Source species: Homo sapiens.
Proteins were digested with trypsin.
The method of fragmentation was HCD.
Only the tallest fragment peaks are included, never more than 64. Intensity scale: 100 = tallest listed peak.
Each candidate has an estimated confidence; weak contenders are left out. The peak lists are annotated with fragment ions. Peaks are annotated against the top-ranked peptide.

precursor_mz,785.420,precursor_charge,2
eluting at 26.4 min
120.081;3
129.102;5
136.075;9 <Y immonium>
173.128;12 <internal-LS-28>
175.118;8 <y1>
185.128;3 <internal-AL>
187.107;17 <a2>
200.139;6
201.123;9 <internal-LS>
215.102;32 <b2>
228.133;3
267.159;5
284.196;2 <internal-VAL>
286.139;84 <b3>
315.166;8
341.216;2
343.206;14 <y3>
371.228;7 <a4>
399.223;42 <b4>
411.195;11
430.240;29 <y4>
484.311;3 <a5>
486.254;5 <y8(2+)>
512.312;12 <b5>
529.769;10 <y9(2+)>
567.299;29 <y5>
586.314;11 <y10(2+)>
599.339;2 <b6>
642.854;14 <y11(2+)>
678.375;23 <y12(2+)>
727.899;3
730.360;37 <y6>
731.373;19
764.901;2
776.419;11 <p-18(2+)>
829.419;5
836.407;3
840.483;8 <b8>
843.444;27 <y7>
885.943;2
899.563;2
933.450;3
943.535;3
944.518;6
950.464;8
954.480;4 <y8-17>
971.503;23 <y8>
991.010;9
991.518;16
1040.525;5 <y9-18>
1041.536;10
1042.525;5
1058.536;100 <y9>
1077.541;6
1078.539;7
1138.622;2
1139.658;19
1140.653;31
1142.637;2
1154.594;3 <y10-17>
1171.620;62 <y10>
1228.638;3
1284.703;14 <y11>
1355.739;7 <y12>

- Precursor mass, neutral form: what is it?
  1568.825 Da, where the mass equals 2 times (m/z − 1.00728).

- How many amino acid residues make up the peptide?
  Peptide length = 14 residues.

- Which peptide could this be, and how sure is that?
  N[Deamidated]VALLSQLYHSPAR [confident]

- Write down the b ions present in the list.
  b2, b3, b4, b5, b6 and b8.

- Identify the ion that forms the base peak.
  The identity of the m/z 1058.536 peak is y9: the last 9 residues (SQLYHSPAR), charge 1+.

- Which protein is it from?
  ELAV-like protein 1 (ELAVL1, Q15717), residues 192 to 205.